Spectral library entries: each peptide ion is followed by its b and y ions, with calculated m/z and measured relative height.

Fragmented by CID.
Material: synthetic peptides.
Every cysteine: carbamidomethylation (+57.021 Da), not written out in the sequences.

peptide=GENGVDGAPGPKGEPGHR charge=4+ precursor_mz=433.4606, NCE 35
156.593[2] <y2 2+>
175.119[9] <y1>
185.103[5] <y3 2+>
187.071[128] <b2>
199.103[12] <y5 3+>
218.110[1] <y6 3+>
233.630[77] <y4 2+>
293.159[3] <y8 3+>
298.151[9] <y5 2+>
301.114[23] <b3>
312.167[12] <y9 3+>
312.178[12] <y2>
344.518[277] <y10 3+>
358.136[46] <b4>
368.197[24] <y11 3+>
369.199[33] <y3>
387.204[466] <y12 3+>
390.709[39] <y7 2+>
425.546[562] <y13 3+>
439.236[51] <y8 2+>
457.204[62] <b5>
458.569[175] <y14 3+>
466.252[27] <y4>
467.746[24] <y9 2+>
477.576[111] <y15 3+>
515.590[237] <y16 3+>
516.273[999] <y10 2+>
519.574[10] <b17 3+>
540.259[18] <b12 2+>
558.605[7] <y17 3+>
572.231[26] <b6>
580.302[89] <y12 2+>
595.295[5] <y5>
629.253[23] <b7>
633.291[16] <b14 2+>
637.815[559] <y13 2+>
652.316[3] <y6>
687.350[42] <y14 2+>
700.290[8] <b8>
710.329[1] <b16 2+>
715.860[13] <y15 2+>
780.411[1] <y7>
934.485[1] <y9>
951.417[1] <b11>
1102.575[1] <y11>

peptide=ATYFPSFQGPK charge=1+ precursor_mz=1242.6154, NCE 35
429.246[72] <y4>
483.224[9] <b4>
576.314[130] <y5>
580.277[11] <b5>
663.346[59] <y6>
667.309[46] <b6>
760.399[999] <y7>
814.377[26] <b7>
907.467[310] <y8>
942.436[54] <b8>
999.457[56] <b9>
1070.531[176] <y9>
1096.510[31] <b10>
1171.578[25] <y10>

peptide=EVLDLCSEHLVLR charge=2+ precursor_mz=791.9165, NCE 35
229.118[43] <b2>
288.203[179] <y2>
342.202[39] <b3>
387.271[210] <y3>
427.248[21] <y7 2+>
457.229[172] <b4>
500.355[301] <y4>
507.263[110] <y8 2+>
542.242[51] <b9 2+>
563.805[661] <y9 2+>
570.313[90] <b5>
598.784[22] <b10 2+>
621.319[461] <y10 2+>
637.414[418] <y5>
648.319[7] <b11 2+>
677.861[999] <y11 2+>
704.861[22] <b12 2+>
727.395[254] <y12 2+>
730.344[56] <b6>
766.457[190] <y6>
817.376[33] <b7>
853.489[705] <y7>
946.419[58] <b8>
1013.520[932] <y8>
1083.478[163] <b9>
1126.604[464] <y9>
1196.562[170] <b10>
1241.631[280] <y10>
1295.630[194] <b11>
1354.715[103] <y11>
1408.714[159] <b12>
1453.783[15] <y12>

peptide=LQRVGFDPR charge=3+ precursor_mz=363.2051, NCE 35
136.589[1] <y2 2+>
175.119[6] <y1>
194.103[1] <y3 2+>
199.629[5] <b3 2+>
242.150[33] <b2>
249.163[5] <b4 2+>
267.637[2] <y4 2+>
272.172[665] <y2>
277.674[4] <b5 2+>
296.148[1] <y5 2+>
345.682[2] <y6 2+>
387.199[5] <y3>
398.251[10] <b3>
408.722[999] <b7 2+>
423.733[29] <y7 2+>
457.248[2] <b8 2+>
487.762[52] <y8 2+>
497.319[13] <b4>
534.267[4] <y4>
554.341[8] <b5>
591.289[7] <y5>
690.357[1] <y6>
701.409[1] <b6>
816.436[1] <b7>

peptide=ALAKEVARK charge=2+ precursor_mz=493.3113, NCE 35
147.113[126] <y1>
185.128[198] <b2>
237.163[36] <y4 2+>
256.166[103] <b3>
257.155[31] <b5 2+>
301.685[41] <y5 2+>
303.214[86] <y2>
306.689[33] <b6 2+>
342.208[33] <b7 2+>
365.732[307] <y6 2+>
374.251[185] <y3>
384.261[80] <b4>
401.251[701] <y7 2+>
420.259[540] <b8 2+>
457.793[268] <y8 2+>
473.319[452] <y4>
513.303[143] <b5>
602.362[999] <y5>
612.372[149] <b6>
683.409[164] <b7>
730.457[249] <y6>
801.494[336] <y7>
839.510[425] <b8>

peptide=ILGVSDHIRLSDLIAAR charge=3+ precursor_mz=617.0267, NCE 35
175.119[1] <y1>
227.175[32] <b2>
246.156[2] <y2>
272.184[2] <y5 2+>
284.197[16] <b3>
317.193[4] <y3>
373.214[3] <y7 2+>
383.265[11] <b4>
418.237[6] <b8 2+>
430.277[7] <y4>
470.297[4] <b5>
496.288[13] <b9 2+>
507.806[23] <y9 2+>
543.361[54] <y5>
552.830[7] <b10 2+>
564.348[16] <y10 2+>
585.324[9] <b6>
596.346[14] <b11 2+>
632.878[57] <y11 2+>
653.859[21] <b12 2+>
658.388[9] <y6>
710.401[18] <b13 2+>
722.383[8] <b7>
733.907[125] <y13 2+>
745.420[6] <y7>
766.943[8] <b14 2+>
783.442[39] <y14 2+>
811.952[999] <y15 2+>
835.467[7] <b8>
837.981[5] <b16 2+>
858.504[7] <y8>
868.494[117] <y16 2+>
991.568[1] <b9>
1014.605[1] <y9>
1104.652[1] <b10>
1127.690[1] <y10>
1191.684[1] <b11>
1264.748[1] <y11>
1306.711[1] <b12>

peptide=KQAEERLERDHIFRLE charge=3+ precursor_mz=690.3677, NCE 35
209.126[1] <y3 2+>
229.124[1] <b4 2+>
257.161[13] <b2>
261.145[10] <y2>
328.198[5] <b3>
339.203[5] <y5 2+>
371.696[2] <b6 2+>
407.732[18] <y6 2+>
417.246[16] <y3>
428.238[4] <b7 2+>
457.241[33] <b4>
465.246[13] <y7 2+>
543.296[178] <y8 2+>
564.314[72] <y4>
570.810[84] <b9 2+>
586.283[54] <b5>
607.817[53] <y9 2+>
628.323[999] <b10 2+>
664.359[134] <y10 2+>
677.398[105] <y5>
696.853[10] <b11 2+>
742.384[143] <b6>
742.410[143] <y11 2+>
753.395[42] <b12 2+>
806.931[100] <y12 2+>
814.457[664] <y6>
826.929[35] <b13 2+>
855.468[16] <b7>
871.453[25] <y13 2+>
906.971[107] <y14 2+>
929.484[101] <y7>
961.521[84] <b15 2+>
971.000[43] <y15 2+>
984.511[103] <b8>
1085.585[8] <y8>
1140.612[2] <b9>
1214.628[5] <y9>
1255.639[2] <b10>
1327.712[2] <y10>

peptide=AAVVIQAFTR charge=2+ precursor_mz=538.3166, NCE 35
175.119[147] <y1>
242.150[415] <b3>
276.167[465] <y2>
311.669[11] <y5 2+>
341.218[619] <b4>
368.211[57] <y6 2+>
417.745[151] <y7 2+>
423.235[487] <y3>
454.302[624] <b5>
467.279[741] <y8 2+>
494.272[635] <y4>
502.798[137] <y9 2+>
582.361[351] <b6>
622.331[897] <y5>
653.398[400] <b7>
735.415[999] <y6>
800.466[482] <b8>
834.483[688] <y7>
901.514[216] <b9>
933.552[129] <y8>
1004.589[7] <y9>

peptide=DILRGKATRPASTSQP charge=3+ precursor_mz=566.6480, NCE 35
229.118[14] <b2>
244.129[10] <y2>
249.655[1] <b4 2+>
278.166[2] <b5 2+>
331.161[3] <y3>
342.202[4] <b3>
342.214[4] <b6 2+>
377.732[3] <b7 2+>
422.220[1] <y8 2+>
472.743[1] <y9 2+>
498.303[8] <b4>
508.262[11] <y10 2+>
554.833[12] <b10 2+>
555.325[12] <b5>
572.309[3] <y11 2+>
590.352[23] <b11 2+>
600.820[2] <y12 2+>
633.867[16] <b12 2+>
678.871[21] <y13 2+>
683.420[11] <b6>
684.391[87] <b13 2+>
687.331[8] <y7>
727.907[260] <b14 2+>
735.413[20] <y14 2+>
754.457[2] <b7>
791.937[999] <b15 2+>
791.955[999] <y15 2+>
843.432[1] <y8>
855.505[1] <b8>
944.480[1] <y9>
1011.606[1] <b9>
1015.517[1] <y10>
1108.659[1] <b10>
1266.728[1] <b12>

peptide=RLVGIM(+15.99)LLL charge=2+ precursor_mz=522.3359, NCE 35
245.186[31] <y2>
270.187[5] <b5 2+>
270.192[5] <b2>
343.705[10] <b6 2+>
358.270[13] <y3>
369.261[13] <b3>
400.247[282] <b7 2+>
426.282[3] <b4>
456.789[999] <b8 2+>
505.305[63] <y4>
539.366[54] <b5>
618.390[1] <y5>
675.411[6] <y6>
686.402[31] <b6>
774.479[6] <y7>
799.486[176] <b7>
912.570[45] <b8>

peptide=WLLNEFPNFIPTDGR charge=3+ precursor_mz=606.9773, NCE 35
232.140[60] <y2>
273.138[87] <y5 2+>
300.171[29] <b2>
329.680[27] <y6 2+>
347.167[20] <y3>
403.214[25] <y7 2+>
413.255[29] <b3>
448.215[23] <y4>
460.235[45] <y8 2+>
508.762[174] <y9 2+>
527.298[916] <b4>
545.268[999] <y5>
582.296[228] <y10 2+>
656.340[217] <b5>
658.352[79] <y6>
703.839[61] <y12 2+>
760.381[61] <y13 2+>
803.409[164] <b6>
805.420[84] <y7>
816.923[30] <y14 2+>
900.461[21] <b7>
919.463[8] <y8>
1014.504[66] <b8>
1016.516[22] <y9>
1161.573[367] <b9>
1163.584[81] <y10>
1274.657[143] <b10>

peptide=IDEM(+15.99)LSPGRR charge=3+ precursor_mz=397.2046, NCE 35
166.114[1] <y2 2+>
175.119[6] <y1>
229.118[168] <b2>
243.151[43] <y4 2+>
286.667[97] <y5 2+>
331.220[4] <y2>
343.209[65] <y6 2+>
358.161[14] <b3>
388.242[9] <y3>
416.727[112] <y7 2+>
481.248[733] <y8 2+>
485.294[18] <y4>
505.196[17] <b4>
538.761[999] <y9 2+>
572.326[3] <y5>
618.280[11] <b5>
685.410[1] <y6>
705.312[2] <b6>
802.365[1] <b7>

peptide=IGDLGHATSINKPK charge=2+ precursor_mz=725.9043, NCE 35
244.166[202] <y2>
286.140[96] <b3>
332.674[2] <b7 2+>
372.261[74] <y3>
383.198[8] <b8 2+>
394.237[3] <y7 2+>
399.224[25] <b4>
456.245[28] <b5>
483.256[7] <b10 2+>
486.303[109] <y4>
498.285[195] <y9 2+>
526.796[184] <y10 2+>
540.278[18] <b11 2+>
583.338[999] <y11 2+>
593.304[359] <b6>
599.388[68] <y5>
604.325[39] <b12 2+>
640.852[207] <y12 2+>
652.852[142] <b13 2+>
664.341[304] <b7>
669.362[133] <y13 2+>
686.420[235] <y6>
765.389[118] <b8>
787.467[458] <y7>
852.421[77] <b9>
858.504[558] <y8>
965.505[141] <b10>
995.563[240] <y9>
1052.585[297] <y10>
1079.548[189] <b11>
1165.669[19] <y11>
1207.643[537] <b12>
1280.696[8] <y12>
1304.696[22] <b13>
1337.717[1] <y13>

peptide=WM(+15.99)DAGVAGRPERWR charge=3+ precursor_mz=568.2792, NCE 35
175.119[16] <y1>
181.103[9] <y2 2+>
259.153[25] <y3 2+>
334.122[69] <b2>
361.198[15] <y2>
372.201[23] <y5 2+>
449.149[70] <b3>
450.252[34] <y6 2+>
478.762[53] <y7 2+>
480.721[22] <b9 2+>
514.281[170] <y8 2+>
517.299[31] <y3>
520.186[51] <b4>
529.248[17] <b10 2+>
563.815[16] <y9 2+>
577.208[5] <b5>
592.326[239] <y10 2+>
593.769[71] <b11 2+>
627.844[433] <y11 2+>
671.820[21] <b12 2+>
685.358[999] <y12 2+>
743.395[28] <y5>
747.313[19] <b7>
758.875[330] <y13 2+>
804.334[32] <b8>
899.496[2] <y6>
960.436[6] <b9>
1027.554[1] <y8>
1186.531[7] <b11>
1342.632[1] <b12>